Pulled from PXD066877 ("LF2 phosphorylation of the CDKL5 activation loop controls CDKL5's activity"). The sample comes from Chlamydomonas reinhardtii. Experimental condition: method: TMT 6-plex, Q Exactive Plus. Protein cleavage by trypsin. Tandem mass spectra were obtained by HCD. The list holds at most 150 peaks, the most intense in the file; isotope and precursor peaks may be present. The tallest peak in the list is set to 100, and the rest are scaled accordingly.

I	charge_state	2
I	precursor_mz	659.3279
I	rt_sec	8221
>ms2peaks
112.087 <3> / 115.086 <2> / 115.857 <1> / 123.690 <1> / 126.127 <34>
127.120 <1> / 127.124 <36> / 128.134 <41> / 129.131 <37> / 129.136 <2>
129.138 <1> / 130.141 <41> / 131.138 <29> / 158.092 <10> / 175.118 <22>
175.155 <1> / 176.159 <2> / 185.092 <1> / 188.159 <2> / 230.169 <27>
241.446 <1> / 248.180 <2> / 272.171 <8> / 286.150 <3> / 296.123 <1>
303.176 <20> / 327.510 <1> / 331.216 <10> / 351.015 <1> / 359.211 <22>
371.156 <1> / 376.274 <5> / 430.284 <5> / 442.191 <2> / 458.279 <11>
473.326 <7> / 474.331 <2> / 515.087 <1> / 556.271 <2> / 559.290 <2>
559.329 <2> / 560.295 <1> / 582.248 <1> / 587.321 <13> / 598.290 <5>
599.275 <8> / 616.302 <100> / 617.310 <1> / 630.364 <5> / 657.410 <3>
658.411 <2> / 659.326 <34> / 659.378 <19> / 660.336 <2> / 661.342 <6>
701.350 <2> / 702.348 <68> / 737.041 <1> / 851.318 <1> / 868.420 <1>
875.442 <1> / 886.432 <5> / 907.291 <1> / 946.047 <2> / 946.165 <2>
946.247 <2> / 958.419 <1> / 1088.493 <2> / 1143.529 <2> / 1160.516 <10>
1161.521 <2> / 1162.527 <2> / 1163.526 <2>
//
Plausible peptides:
  (tmt)-EVEDPSEGAR [98%]
Chemical formula: C51[13C]4H89N14[15N]O22 | Calculated mass: 1316.6411 Da | Bond coverage: 7 of 9 | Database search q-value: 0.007 | Protein: Uncharacterized protein (CHLRE_02g091900v5, A0A2K3E1D8) | Protein positions: 285-294 | Residues the ladder does not order: P5-S6, G8-A9
Peak identities:
112.087 imm R-NH3
126.127 reporter ion
127.120 reporter ion
127.124 reporter ion
128.134 reporter ion
129.131 reporter ion
129.136 reporter ion
129.138 reporter ion
130.141 reporter ion
131.138 reporter ion
158.092 y1-NH3
175.118 y1
185.092 PS internal
230.169 cleaved tag
286.150 y3-NH3
303.176 y3
331.216 a1
359.211 b1
371.156 PSEG internal
430.284 a2
442.191 PSEGA internal
458.279 b2
559.329 a3
587.321 b3
598.290 y6-H2O
599.275 y6-NH3
616.302 y6
617.310 y6 isotope
659.326 precursor²⁺
702.348 b4
868.420 b6-H2O
886.432 b6
1143.529 b9